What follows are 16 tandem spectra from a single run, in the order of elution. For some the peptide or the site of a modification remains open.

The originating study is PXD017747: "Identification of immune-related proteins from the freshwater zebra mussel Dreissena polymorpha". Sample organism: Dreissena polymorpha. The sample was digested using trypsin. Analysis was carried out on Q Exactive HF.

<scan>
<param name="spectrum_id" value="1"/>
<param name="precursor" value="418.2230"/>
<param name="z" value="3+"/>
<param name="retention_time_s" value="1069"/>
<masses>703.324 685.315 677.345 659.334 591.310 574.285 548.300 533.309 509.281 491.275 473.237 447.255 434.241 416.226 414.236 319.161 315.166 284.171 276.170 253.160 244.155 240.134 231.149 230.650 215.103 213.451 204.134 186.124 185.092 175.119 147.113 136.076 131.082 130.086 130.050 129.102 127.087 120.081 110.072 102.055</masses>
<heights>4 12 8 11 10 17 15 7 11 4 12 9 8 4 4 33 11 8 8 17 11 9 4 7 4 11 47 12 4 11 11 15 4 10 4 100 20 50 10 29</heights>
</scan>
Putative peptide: FKGTVETK[Carbamyl]DGK
Estimated probability: 75%
Alternatives: none close
Neutral mass: 1251.647 Da
Fragment ions:
m/z 102.055: imm E
m/z 120.081: imm F
m/z 129.102: y1-18
m/z 130.086: y1-17
m/z 147.113: y1
m/z 186.124: y2-18
m/z 204.134: y2
m/z 276.170: b2
m/z 319.161: y3
m/z 416.226: b4-18
m/z 434.241: b4
m/z 473.237: y4-17
m/z 533.309: b5
m/z 574.285: y5-17
m/z 591.310: y5
m/z 703.324: y6-17

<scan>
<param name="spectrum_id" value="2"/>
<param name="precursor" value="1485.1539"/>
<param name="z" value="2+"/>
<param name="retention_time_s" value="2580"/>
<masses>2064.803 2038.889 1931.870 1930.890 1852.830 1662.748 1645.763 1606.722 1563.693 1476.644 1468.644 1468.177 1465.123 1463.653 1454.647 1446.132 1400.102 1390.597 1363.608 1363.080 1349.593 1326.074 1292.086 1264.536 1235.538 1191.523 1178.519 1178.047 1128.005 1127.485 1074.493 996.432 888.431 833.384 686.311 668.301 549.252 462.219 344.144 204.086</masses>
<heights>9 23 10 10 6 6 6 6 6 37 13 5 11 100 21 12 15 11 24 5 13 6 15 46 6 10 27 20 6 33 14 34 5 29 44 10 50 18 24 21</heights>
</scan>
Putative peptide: none found
Neutral mass: 2968.293 Da

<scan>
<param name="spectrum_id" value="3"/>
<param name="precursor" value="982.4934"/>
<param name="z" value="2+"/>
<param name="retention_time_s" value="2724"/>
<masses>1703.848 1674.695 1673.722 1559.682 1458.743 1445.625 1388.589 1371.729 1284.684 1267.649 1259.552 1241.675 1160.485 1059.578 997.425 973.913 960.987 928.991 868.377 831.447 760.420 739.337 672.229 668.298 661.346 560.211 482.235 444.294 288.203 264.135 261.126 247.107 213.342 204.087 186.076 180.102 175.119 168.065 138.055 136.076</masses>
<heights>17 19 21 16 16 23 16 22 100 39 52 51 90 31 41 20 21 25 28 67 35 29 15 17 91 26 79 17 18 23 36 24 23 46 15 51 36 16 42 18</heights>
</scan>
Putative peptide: LM[Oxidation]TGSSSPQGK[Carbamyl]AVGC[Carbamidomethyl]GVLR
Estimated probability: 90%
Alternatives: none close
Mods: oxidation on M2, carbamylation on K11 and carbamidomethylation on C15
Molecular formula: C79H138N26O28S2
Monoisotopic mass: 1962.9615 Da
Source protein: Uncharacterized protein (DPMN_121836, A0A9D4GNJ1)
Residues: 305-323
Neutral mass: 1962.972 Da
Fragment ions:
m/z 175.119: y1
m/z 261.126: b2
m/z 288.203: y2
m/z 444.294: y4
m/z 661.346: y6
m/z 760.420: y7
m/z 831.447: y8
m/z 1059.578: y10
m/z 1267.649: y12-17
m/z 1284.684: y12
m/z 1371.729: y13
m/z 1458.743: y14
m/z 1559.682: b16-18
m/z 1703.848: y17

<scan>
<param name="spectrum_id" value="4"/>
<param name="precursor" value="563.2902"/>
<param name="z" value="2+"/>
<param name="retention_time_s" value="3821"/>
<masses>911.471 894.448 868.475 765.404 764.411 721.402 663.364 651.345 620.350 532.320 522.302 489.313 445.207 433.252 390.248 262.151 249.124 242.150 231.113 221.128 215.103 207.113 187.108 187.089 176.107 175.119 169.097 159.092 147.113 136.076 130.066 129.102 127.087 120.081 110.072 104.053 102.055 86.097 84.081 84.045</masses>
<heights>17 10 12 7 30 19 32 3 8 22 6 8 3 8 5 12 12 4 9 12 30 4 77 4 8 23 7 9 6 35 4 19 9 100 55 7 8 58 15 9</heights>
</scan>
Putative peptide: DVFTMVK[Carbamyl]SR
Estimated probability: 90%
Alternatives: none close
Mods: carbamylation on K7
Molecular formula: C48H80N14O15S
Monoisotopic mass: 1124.5648 Da
Neutral mass: 1124.566 Da
Fragment ions:
m/z 104.053: imm M
m/z 120.081: imm F
m/z 175.119: y1
m/z 187.108: a2
m/z 215.103: b2
m/z 221.128: internal FT-28
m/z 231.113: internal FT-18
m/z 249.124: internal FT
m/z 262.151: y2
m/z 433.252: y3
m/z 445.207: b4-18
m/z 532.320: y4
m/z 663.364: y5
m/z 764.411: y6
m/z 894.448: y7-17
m/z 911.471: y7

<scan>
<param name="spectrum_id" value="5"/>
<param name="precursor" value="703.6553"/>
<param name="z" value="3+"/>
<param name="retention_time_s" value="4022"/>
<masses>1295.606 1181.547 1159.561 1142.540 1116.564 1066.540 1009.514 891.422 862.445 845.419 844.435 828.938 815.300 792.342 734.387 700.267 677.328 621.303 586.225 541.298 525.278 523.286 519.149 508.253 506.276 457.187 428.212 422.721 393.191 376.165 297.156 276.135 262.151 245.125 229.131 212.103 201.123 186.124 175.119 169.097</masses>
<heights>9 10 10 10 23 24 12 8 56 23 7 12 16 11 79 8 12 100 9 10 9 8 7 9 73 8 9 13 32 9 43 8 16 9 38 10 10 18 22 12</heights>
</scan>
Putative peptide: GK[Carbamyl]PAQC[Carbamidomethyl]ENDGFQIDIMSR
Estimated probability: 75%
Alternatives: [Carbamyl]-GKPAQC[Carbamidomethyl]ENDGFQIDIMSR (confidence 15%)
Source protein: Uncharacterized protein (DPMN_145644, A0A9D4J1D9)
Residues: 172-189
Neutral mass: 2107.944 Da
Fragment ions for the leading candidate:
m/z 169.097: internal PA
m/z 175.119: y1
m/z 212.103: b2-17
m/z 229.131: b2
m/z 245.125: y2-17
m/z 262.151: y2
m/z 276.135: internal FQ
m/z 297.156: internal PAQ
m/z 376.165: y3-17
m/z 393.191: y3
m/z 422.721: y7-18^2
m/z 457.187: internal PAQC[Carbamidomethyl]
m/z 506.276: y4
m/z 508.253: b5-17
m/z 519.149: internal C[Carbamidomethyl]END
m/z 525.278: b5
m/z 586.225: internal PAQC[Carbamidomethyl]E
m/z 621.303: y5
m/z 734.387: y6
m/z 844.435: y7-18
m/z 845.419: y7-17
m/z 862.445: y7
m/z 1009.514: y8
m/z 1066.540: y9
m/z 1295.606: y11

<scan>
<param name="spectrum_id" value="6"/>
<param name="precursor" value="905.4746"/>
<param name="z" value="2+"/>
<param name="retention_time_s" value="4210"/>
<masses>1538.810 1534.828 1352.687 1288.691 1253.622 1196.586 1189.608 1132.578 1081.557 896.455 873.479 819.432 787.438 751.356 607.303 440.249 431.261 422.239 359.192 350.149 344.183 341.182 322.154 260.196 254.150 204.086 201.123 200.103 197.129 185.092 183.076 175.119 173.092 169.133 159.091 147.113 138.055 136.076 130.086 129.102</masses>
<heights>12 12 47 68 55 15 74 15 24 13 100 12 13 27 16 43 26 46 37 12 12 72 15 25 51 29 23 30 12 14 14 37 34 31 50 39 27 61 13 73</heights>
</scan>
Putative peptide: ATVSVVGDIM[Oxidation]GPTLGNLK, carrying a sodium ion in place of a proton (+21.982 Da) at an undetermined site
Estimated probability: 90%
Alternatives: none close
Source protein: Uncharacterized protein (DPMN_108189, A0A9D4QKP6)
Residues: 315-332
Neutral mass: 1808.935 Da
Fragment ions:
m/z 129.102: y1-18
m/z 130.086: y1-17
m/z 147.113: y1
m/z 173.092: b2
m/z 254.150: b3-18
m/z 260.196: y2
m/z 341.182: b4-18
m/z 359.192: b4
m/z 431.261: y4
m/z 440.249: b5-18
m/z 751.356: b8
m/z 819.432: y16^2
m/z 873.479: precursor-64^2
m/z 1196.586: y11
m/z 1253.622: y12
m/z 1288.691: y13-64
m/z 1352.687: y13

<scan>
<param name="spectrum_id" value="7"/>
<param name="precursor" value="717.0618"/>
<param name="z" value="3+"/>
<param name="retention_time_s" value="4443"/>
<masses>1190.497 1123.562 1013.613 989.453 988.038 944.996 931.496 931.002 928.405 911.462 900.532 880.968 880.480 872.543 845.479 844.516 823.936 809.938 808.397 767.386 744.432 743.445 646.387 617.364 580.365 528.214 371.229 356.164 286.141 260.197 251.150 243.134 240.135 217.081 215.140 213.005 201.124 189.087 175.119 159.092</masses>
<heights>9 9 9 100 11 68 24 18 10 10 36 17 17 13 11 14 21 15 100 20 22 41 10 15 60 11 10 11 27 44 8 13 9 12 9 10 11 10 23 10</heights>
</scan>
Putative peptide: TSVDRDISDIRFQILELK at M+1
Estimated probability: 90%
Alternatives: none close
Mods: none
Molecular formula: C94H158N26O31
Monoisotopic mass: 2147.1586 Da
Source protein: C-type lectin domain-containing protein (DPMN_160542, A0A9D4ENN9)
Residues: 40-57
Neutral mass: 2148.164 Da (M+1 peak)
Fragment ions:
m/z 189.087: b2
m/z 201.124: internal IS
m/z 215.140: internal LE-28
m/z 243.134: internal LE
m/z 260.197: y2
m/z 371.229: y3-18
m/z 580.365: y9^2
m/z 767.386: b13^2
m/z 823.936: b14^2
m/z 880.480: b15^2
m/z 931.002: y15^2
m/z 931.496: y15^2 13C
m/z 944.996: b16^2
m/z 989.453: b9

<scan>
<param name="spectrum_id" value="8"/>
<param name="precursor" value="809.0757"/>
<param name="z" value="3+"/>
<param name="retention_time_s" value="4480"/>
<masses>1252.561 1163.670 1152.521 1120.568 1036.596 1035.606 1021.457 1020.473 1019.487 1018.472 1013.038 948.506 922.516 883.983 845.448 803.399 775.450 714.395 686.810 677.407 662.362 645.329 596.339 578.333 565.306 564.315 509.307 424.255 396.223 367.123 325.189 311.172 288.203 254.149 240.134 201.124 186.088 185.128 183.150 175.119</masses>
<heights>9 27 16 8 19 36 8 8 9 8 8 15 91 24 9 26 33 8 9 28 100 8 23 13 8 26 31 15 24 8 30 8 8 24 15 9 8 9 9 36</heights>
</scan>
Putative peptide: QGSEEQPKDLQQIFLPYVQR, carrying a sodium ion in place of a proton (+21.982 Da) at an undetermined site
Estimated probability: 40%
Alternatives: none close
Neutral mass: 2424.205 Da
Fragment ions:
m/z 175.119: y1
m/z 186.088: b2
m/z 565.306: y4
m/z 645.329: y5-17
m/z 662.362: y5
m/z 686.810: b12-18^2
m/z 775.450: y6
m/z 803.399: precursor-17^3
m/z 883.983: y14^2
m/z 922.516: y7
m/z 1035.606: y8
m/z 1120.568: y18^2
m/z 1163.670: y9

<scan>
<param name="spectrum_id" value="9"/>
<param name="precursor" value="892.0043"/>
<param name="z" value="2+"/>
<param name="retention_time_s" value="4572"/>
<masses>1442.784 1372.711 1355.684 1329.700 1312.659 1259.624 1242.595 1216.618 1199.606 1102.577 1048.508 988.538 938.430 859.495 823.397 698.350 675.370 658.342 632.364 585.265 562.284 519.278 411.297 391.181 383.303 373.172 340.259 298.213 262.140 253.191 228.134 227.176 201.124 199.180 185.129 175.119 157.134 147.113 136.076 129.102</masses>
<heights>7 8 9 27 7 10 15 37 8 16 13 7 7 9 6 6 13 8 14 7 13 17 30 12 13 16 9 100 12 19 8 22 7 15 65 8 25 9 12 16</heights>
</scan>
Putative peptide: none found
Neutral mass: 1781.994 Da

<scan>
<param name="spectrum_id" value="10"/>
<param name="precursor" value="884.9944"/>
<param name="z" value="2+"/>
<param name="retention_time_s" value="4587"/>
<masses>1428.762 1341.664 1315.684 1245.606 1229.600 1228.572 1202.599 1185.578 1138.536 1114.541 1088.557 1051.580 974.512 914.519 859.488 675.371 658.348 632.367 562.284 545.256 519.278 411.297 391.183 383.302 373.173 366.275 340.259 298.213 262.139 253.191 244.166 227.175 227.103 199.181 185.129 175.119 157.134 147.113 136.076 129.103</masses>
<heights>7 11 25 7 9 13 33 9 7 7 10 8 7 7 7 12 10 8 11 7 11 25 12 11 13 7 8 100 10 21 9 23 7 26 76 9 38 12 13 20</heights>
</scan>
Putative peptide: ALLLLNND[Carbamidomethyl]NVLKEDK
Estimated probability: 70%
Alternatives: none close
Neutral mass: 1767.974 Da
Fragment ions:
m/z 129.103: y1-18
m/z 147.113: y1
m/z 157.134: a2
m/z 185.129: b2
m/z 199.181: internal LL-28
m/z 227.175: internal LL
m/z 262.139: y2
m/z 298.213: b3
m/z 340.259: internal LLL
m/z 373.173: y3-18
m/z 383.302: a4
m/z 391.183: y3
m/z 411.297: b4
m/z 519.278: y4
m/z 632.367: y5
m/z 1114.541: y9-17
m/z 1228.572: y10-17
m/z 1245.606: y10
m/z 1341.664: y11-17

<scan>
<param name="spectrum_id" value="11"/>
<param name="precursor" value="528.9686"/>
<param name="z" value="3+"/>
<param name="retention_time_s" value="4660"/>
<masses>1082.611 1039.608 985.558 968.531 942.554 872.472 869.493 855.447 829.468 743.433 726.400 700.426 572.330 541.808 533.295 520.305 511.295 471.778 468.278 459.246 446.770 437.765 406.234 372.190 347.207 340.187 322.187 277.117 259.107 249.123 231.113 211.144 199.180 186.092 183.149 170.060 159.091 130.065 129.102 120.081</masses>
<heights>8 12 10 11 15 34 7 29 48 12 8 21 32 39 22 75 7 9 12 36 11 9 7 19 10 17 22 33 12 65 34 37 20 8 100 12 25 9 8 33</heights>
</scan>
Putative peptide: EFLIPIEK[Carbamyl]LHRF
Estimated probability: 90%
Alternatives: none close
Mods: carbamylation on K8
Molecular formula: C76H117N19O18
Monoisotopic mass: 1583.8824 Da
Source protein: SHSP domain-containing protein (DPMN_013538, A0A9D4S2L9)
Residues: 165-176
Neutral mass: 1583.884 Da
Fragment ions:
m/z 120.081: imm F
m/z 183.149: internal IP-28
m/z 211.144: internal IP
m/z 249.123: a2
m/z 259.107: b2-18
m/z 277.117: b2
m/z 322.187: y2
m/z 340.187: internal PIE
m/z 372.190: b3-18
m/z 459.246: y3
m/z 533.295: y8-17^2
m/z 541.808: y8^2
m/z 572.330: y4
m/z 726.400: y5-17
m/z 743.433: y5
m/z 855.447: y6-17
m/z 872.472: y6
m/z 968.531: y7-17
m/z 985.558: y7
m/z 1082.611: y8

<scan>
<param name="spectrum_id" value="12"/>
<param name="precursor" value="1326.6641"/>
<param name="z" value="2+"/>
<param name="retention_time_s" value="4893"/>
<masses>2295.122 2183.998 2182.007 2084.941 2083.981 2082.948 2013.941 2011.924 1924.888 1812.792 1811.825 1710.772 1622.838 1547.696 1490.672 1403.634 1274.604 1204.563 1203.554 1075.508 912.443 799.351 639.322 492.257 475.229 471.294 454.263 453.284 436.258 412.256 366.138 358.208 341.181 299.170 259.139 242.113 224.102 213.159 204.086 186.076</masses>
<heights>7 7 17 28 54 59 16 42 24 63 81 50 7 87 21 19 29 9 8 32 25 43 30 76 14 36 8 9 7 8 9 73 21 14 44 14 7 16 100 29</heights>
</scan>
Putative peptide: SK[Carbamyl]VLVASLTYGSEAQYLC[Carbamidomethyl]FPGYR
Estimated probability: 85%
Alternatives: none close
Mods: carbamylation on K2 and carbamidomethylation on C18
Molecular formula: C120H182N30O36S
Monoisotopic mass: 2651.3054 Da
Source protein: Sushi, von Willebrand factor type A, EGF and pentraxin domain-containing protein 1 (DPMN_082738, A0A9D3Y9T2)
Residues: 3035-3057
Neutral mass: 2651.314 Da
Fragment ions:
m/z 213.159: internal VL
m/z 242.113: b2-17
m/z 259.139: b2
m/z 341.181: b3-17
m/z 358.208: b3
m/z 453.284: b4-18
m/z 454.263: b4-17
m/z 471.294: b4
m/z 475.229: y4-17
m/z 492.257: y4
m/z 639.322: y5
m/z 799.351: y6
m/z 912.443: y7
m/z 1075.508: y8
m/z 1203.554: y9
m/z 1204.563: y9 13C
m/z 1274.604: y10
m/z 1403.634: y11
m/z 1490.672: y12
m/z 1547.696: y13
m/z 1710.772: y14
m/z 1811.825: y15
m/z 1924.888: y16
m/z 2011.924: y17
m/z 2082.948: y18
m/z 2182.007: y19
m/z 2295.122: y20

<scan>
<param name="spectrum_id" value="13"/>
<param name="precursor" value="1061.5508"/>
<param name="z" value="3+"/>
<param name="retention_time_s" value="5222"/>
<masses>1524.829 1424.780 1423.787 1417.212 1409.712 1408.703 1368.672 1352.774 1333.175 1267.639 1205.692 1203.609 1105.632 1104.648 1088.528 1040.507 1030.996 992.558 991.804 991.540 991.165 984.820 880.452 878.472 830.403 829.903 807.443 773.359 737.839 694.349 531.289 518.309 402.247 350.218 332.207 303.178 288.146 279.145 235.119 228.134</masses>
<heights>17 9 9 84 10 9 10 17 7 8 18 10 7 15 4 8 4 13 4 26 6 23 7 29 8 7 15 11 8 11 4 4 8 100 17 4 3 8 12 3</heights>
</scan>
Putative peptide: unassigned
Neutral mass: 3181.631 Da

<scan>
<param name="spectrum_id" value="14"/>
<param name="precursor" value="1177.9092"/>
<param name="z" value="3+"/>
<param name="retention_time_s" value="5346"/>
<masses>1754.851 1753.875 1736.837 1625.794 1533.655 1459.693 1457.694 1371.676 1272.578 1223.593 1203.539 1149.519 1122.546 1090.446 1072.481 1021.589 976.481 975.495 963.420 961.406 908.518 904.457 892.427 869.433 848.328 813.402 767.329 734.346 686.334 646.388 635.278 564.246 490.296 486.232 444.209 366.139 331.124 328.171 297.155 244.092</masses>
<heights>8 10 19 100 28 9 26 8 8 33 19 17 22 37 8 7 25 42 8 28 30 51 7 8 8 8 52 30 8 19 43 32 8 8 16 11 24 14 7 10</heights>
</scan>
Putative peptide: MPVSDC[Carbamidomethyl]SALELSNEIIQP[Oxidation]ASFTFAGLVAC[Carbamidomethyl]QEK at M+3
Estimated probability: 85%
Alternatives: none close
Mods: carbamidomethylation on C6, oxidation on P18 and carbamidomethylation on C29
Molecular formula: C152H242N38O52S3
Monoisotopic mass: 3527.6622 Da
Source protein: Sushi, von Willebrand factor type A, EGF and pentraxin domain-containing protein 1 (DPMN_082738, A0A9D3Y9T2)
Residues: 780-811
Neutral mass: 3530.706 Da (M+3 peak)
Fragment ions:
m/z 244.092: internal NE
m/z 328.171: b3
m/z 331.124: internal SNE
m/z 444.209: internal ELSN
m/z 564.246: y4
m/z 635.278: y5
m/z 734.346: y6
m/z 848.328: b8
m/z 904.457: y8
m/z 961.406: b9
m/z 975.495: y9
m/z 1090.446: b10
m/z 1122.546: y10
m/z 1203.539: b11
m/z 1223.593: y11
m/z 1272.578: b12-18
m/z 1457.694: y13
m/z 1533.655: b14

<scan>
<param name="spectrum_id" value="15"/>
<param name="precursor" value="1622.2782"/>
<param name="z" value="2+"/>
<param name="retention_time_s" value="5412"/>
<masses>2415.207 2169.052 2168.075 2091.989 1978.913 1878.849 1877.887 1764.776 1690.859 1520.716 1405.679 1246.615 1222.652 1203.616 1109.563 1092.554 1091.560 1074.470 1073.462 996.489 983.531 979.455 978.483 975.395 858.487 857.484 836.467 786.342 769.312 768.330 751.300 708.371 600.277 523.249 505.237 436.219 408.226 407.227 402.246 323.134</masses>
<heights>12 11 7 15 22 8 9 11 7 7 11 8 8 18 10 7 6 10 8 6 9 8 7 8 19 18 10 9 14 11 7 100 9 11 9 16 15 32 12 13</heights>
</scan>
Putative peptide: unknown
Neutral mass: 3242.542 Da

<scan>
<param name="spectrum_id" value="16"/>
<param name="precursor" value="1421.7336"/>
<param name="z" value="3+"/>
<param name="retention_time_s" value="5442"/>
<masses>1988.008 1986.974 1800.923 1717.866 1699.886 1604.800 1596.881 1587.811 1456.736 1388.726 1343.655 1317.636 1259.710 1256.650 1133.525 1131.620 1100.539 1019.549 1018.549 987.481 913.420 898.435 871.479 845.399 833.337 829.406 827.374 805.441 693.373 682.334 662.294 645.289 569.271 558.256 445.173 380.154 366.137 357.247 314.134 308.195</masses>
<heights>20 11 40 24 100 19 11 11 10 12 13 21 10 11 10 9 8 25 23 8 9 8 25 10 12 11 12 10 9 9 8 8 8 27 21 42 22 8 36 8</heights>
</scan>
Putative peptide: LGWKPDAYSDLASLSLPTDMLWTPDVEQLFSANELLPK at M+2
Estimated probability: 90%
Alternatives: none close
Mods: none
Molecular formula: C196H298N44O60S
Monoisotopic mass: 4260.1341 Da
Source protein: Neurotransmitter-gated ion-channel ligand-binding domain-containing protein (DPMN_084152, A0A9D3YCL8)
Residues: 82-119
Neutral mass: 4262.179 Da (M+2 peak)
Fragment ions:
m/z 314.134: internal PTD
m/z 357.247: y3
m/z 445.173: internal PTDM
m/z 558.256: b10-18^2
m/z 682.334: internal PDVEQL
m/z 871.479: y8
m/z 1018.549: y9
m/z 1019.549: y9 13C
m/z 1131.620: y10
m/z 1133.525: b10
m/z 1259.710: y11
m/z 1317.636: b12
m/z 1388.726: y12
m/z 1604.800: b15
m/z 1699.886: y15
m/z 1717.866: b16
m/z 1800.923: y16
m/z 1986.974: y17